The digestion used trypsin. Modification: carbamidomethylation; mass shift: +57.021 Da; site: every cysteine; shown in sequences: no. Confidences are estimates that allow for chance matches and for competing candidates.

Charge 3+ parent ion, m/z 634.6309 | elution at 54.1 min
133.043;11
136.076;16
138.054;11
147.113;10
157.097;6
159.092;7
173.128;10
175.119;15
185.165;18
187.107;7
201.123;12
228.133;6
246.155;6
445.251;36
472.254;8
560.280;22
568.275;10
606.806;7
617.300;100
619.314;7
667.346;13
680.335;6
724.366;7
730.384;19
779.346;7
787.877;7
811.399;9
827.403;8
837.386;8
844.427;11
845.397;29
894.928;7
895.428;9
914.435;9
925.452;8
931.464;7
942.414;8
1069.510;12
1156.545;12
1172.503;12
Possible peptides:
1. KYFEVGSCSNLGDAQAR	very high, 99%
Chemical formula: C80H124N24O28S | Calculated mass: 1900.8738 Da | Mass error: -1.5 ppm | Intensity explained: 61% | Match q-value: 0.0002 | Precursor neutral mass: 1900.871 Da | Order taken from the database: K1-E4, A14-Q15
Fragment matches: 133.043 -> imm(C(cam)); 136.076 -> imm(Y); 157.097 -> internal VG; 175.119 -> y1+; 228.133 -> internal NL; 246.155 -> y2+; 445.251 -> y4+; 560.280 -> y5+; 568.275 -> b4+; 617.300 -> y6+; 667.346 -> b5+; 724.366 -> b6+; 730.384 -> y7+; 811.399 -> b7+; 827.403 -> y8-NH3+; 844.427 -> y8+; 914.435 -> y9-NH3+; 931.464 -> y9+; 1172.503 -> b10+